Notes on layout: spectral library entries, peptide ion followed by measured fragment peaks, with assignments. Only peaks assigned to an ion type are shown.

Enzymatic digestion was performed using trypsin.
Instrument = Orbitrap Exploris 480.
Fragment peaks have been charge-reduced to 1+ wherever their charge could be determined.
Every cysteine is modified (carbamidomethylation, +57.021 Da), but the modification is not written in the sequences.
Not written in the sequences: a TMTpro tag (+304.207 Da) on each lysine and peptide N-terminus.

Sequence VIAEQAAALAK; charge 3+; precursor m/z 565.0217
305.214   280 [intact tag]
404.281   153 [b1]
451.319   999 [y1]
517.366   371 [b2]
522.355   549 [y2]
588.402   310 [b3]
635.440   94 [y3]
717.446   101 [b4]
Match probability: 0.99